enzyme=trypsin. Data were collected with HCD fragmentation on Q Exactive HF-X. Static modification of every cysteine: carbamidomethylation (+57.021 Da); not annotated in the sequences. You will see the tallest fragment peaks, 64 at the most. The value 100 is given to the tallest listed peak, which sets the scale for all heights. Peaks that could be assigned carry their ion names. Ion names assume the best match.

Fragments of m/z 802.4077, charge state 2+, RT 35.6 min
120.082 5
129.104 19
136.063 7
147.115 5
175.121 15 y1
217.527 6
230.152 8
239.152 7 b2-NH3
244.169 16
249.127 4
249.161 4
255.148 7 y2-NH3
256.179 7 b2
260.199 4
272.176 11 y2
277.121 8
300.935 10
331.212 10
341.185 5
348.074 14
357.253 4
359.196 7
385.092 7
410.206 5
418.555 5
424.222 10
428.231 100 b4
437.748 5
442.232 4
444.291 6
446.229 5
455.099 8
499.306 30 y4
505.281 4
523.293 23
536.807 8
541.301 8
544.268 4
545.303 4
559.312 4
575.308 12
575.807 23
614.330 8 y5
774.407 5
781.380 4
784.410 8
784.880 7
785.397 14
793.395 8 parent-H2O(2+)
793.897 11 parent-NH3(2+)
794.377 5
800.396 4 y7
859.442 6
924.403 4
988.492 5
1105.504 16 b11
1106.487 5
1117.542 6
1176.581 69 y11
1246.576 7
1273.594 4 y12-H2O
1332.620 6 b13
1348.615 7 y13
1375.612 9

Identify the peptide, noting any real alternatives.
VRGN[Deamidated]GGYVGEDNIPR
Estimated confidence: confident, 99%

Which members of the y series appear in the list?
y1, y2, y4, y5, y7, y11 and y13.

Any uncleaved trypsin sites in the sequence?
Count: 1. Location: after R2.

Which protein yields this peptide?
1,4-dihydroxy-2-naphthoyl-CoA synthase (menB, A0AAW9K414, Carnobacterium maltaromaticum), residues 79 to 93.